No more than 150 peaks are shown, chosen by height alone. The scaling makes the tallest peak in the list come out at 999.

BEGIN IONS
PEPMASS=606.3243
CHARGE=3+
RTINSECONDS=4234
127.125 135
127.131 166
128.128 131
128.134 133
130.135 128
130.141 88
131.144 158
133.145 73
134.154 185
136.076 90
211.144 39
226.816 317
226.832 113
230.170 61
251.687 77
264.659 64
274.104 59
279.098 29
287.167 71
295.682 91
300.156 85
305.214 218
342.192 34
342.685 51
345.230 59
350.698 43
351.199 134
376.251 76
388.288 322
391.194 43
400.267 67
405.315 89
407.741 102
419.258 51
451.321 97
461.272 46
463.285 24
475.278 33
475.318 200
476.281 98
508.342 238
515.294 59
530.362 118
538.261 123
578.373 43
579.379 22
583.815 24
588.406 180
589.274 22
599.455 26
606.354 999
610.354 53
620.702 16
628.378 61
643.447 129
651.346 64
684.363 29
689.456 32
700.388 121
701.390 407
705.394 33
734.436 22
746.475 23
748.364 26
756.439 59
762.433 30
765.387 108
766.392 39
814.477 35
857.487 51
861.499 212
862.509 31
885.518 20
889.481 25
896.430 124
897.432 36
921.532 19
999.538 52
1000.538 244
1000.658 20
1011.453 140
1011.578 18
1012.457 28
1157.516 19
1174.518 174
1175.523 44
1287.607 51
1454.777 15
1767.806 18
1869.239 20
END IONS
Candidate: K[TMTpro]PIYDMNIFSER
Confidence in the match: 0.98
Alternatives: -
Mods: a TMTpro tag on K1
Monoisotopic mass: 1815.9514 Da
Error: -0.2 ppm
Share of listed intensity explained: 34%
Cleavages seen: 8 of 11
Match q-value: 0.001
From protein: Xaa-Pro aminopeptidase (pepP, Q6MR92)
Position in protein: 4-15
Species: Bdellovibrio bacteriovorus
Order taken from the database: K1-P2, S10-R12
Fragment assignments: tag reporter 127.125, tag reporter 127.131, tag reporter 128.128, tag reporter 128.134, tag reporter 130.135, tag reporter 130.141, tag reporter 131.144, tag reporter 133.145, tag reporter 134.154, imm. Y 136.076, whole tag 305.214, y3 391.194, a1 405.315, b5++ 461.272, b2 530.362, y4 538.261, b7++ 583.815, b3 643.447, y5 651.346, y6-NH3 748.364, y6 765.387, y6 iso1 766.392, y7 896.430, y7 iso1 897.432, b5 921.532, y8 1011.453, y8 iso1 1012.457, y9 1174.518, y9 iso1 1175.523, y10 1287.607

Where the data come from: The protease here was trypsin. Spectrometer: Orbitrap Fusion Lumos.